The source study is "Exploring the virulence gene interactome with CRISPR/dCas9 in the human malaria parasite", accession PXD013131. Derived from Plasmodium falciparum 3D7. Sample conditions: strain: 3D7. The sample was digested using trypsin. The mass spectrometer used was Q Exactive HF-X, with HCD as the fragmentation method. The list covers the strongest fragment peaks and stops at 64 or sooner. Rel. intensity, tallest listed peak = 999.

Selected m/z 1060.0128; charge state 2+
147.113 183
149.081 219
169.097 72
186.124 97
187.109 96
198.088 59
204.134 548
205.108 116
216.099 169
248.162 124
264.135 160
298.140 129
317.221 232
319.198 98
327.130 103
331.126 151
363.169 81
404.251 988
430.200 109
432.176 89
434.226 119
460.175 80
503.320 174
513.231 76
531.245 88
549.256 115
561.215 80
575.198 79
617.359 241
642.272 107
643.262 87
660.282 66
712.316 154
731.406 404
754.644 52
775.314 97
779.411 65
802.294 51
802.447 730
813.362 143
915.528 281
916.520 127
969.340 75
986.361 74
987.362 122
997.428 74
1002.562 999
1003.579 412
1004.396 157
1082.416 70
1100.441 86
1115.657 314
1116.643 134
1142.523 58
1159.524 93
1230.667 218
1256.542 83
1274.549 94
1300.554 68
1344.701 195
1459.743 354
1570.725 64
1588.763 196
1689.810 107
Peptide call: VSENTEDNDISLANNVSLGK
Reliability: 99%
Theoretical neutral mass: 2118.0077 Da; Backbone bonds with an ion: 17 of 19; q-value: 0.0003; Species: Plasmodium falciparum; Precursor neutral mass: 2118.011 Da
Fragment annotation:
147.113 183 y1
149.081 219 unassigned
169.097 72 b2-H2O
186.124 97 y2-H2O
187.109 96 b2
198.088 59 internal NT-H2O
204.134 548 y2
205.108 116 unassigned
216.099 169 internal NT
248.162 124 unassigned
264.135 160 unassigned
298.140 129 b3-H2O
317.221 232 y3
319.198 98 unassigned
327.130 103 unassigned
331.126 151 internal SEN
363.169 81 unassigned
404.251 988 y4
430.200 109 b4
432.176 89 internal SENT
434.226 119 unassigned
460.175 80 unassigned
503.320 174 y5
513.231 76 b5-H2O
531.245 88 b5
549.256 115 unassigned
561.215 80 unassigned
575.198 79 unassigned
617.359 241 y6
642.272 107 b6-H2O
643.262 87 b6-NH3
660.282 66 b6
712.316 154 unassigned
731.406 404 y7
754.644 52 unassigned
775.314 97 b7
779.411 65 unassigned
802.294 51 unassigned
802.447 730 y8
813.362 143 unassigned
915.528 281 y9
916.520 127 unassigned
969.340 75 unassigned
986.361 74 b9-H2O
987.362 122 b9-NH3
997.428 74 unassigned
1002.562 999 y10
1003.579 412 unassigned
1004.396 157 b9
1082.416 70 unassigned
1100.441 86 b10-NH3
1115.657 314 y11
1116.643 134 unassigned
1142.523 58 unassigned
1159.524 93 unassigned
1230.667 218 y12
1256.542 83 unassigned
1274.549 94 unassigned
1300.554 68 b12-NH3
1344.701 195 y13
1459.743 354 y14
1570.725 64 unassigned
1588.763 196 y15
1689.810 107 y16